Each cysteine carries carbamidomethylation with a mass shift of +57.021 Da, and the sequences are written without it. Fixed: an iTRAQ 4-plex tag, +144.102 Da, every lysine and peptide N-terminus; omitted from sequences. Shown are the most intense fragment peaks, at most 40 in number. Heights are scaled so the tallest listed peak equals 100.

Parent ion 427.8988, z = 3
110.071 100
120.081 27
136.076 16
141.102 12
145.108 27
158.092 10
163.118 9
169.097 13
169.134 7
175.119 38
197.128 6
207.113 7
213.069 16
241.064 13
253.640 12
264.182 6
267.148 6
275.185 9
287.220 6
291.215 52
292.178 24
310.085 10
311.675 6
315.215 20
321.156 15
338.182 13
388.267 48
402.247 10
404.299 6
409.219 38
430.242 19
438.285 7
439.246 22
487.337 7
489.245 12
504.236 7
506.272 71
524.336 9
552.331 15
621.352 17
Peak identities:
y1 175.119
y2 338.182
y3 409.219
y4 506.272
y4^2+ 253.640
b1 292.178
b2 439.246
b3 552.331
y1-NH3 158.092
y2-NH3 321.156
y4-NH3 489.245
b4-H2O 621.352
a1 264.182
a3 524.336
int(PA-CO) 141.102
int(PA) 169.097
imm H 110.071
imm F 120.081
imm Y 136.076
whole tag 145.108
Best match: FFLSHPAYR
P(correct): 99%
PTMs: only the fixed ones
Calculated monoisotopic mass: 1280.6788 Da
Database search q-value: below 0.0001
Measured neutral mass: 1280.675 Da
Residues whose order the peaks leave open: S4-H5

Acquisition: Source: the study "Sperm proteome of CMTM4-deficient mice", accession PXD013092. Biological source: Mus musculus. Recorded for this sample: material: sperm; itraq mix: Cmtm4 knockout and wild type. Proteins were subjected to digestion with trypsin. Instrument: Q Exactive.